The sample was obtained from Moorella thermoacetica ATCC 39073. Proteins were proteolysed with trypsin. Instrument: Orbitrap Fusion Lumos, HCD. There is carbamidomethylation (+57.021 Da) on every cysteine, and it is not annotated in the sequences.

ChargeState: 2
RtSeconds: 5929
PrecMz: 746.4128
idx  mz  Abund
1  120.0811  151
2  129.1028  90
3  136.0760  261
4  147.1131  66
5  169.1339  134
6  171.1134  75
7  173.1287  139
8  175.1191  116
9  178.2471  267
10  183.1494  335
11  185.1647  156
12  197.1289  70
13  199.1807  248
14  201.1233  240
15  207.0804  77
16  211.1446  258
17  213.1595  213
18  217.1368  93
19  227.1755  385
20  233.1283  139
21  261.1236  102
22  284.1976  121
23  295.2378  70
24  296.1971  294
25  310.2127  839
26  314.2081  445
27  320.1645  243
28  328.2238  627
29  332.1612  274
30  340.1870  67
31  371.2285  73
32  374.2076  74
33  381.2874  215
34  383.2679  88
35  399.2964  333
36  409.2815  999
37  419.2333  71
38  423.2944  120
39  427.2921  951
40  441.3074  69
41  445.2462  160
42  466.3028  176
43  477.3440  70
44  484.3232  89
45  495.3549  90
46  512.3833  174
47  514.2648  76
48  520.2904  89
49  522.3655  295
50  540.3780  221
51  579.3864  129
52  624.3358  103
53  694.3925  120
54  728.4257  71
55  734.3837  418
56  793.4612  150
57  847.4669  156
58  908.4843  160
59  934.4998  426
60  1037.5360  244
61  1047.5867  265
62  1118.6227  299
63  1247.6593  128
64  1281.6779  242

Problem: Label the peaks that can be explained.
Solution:
136.0760 immonium Y
175.1191 y1
183.1494 a2
211.1446 b2
296.1971 internal-LSL-H2O
314.2081 internal-LSL
332.1612 internal-PYA
340.1870 internal-PLE
374.2076 b3
445.2462 b4
734.3837 y6
847.4669 y7
934.4998 y8
1047.5867 y9
1118.6227 y10
1281.6779 y11

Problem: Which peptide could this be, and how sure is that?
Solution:
1) LPYALSLPLEYGR [99%]

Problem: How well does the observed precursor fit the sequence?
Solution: That is an error of -1.5 ppm, since the calculated m/z is 746.4139.

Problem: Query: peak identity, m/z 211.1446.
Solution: m/z 211.1446 = b2; the first 2 residues (LP), charge 1+.

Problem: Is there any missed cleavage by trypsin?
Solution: Missed cleavages: none.

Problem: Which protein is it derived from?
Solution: Xylose isomerase (Moth_2026, Q2RGW7), residues 250 to 262.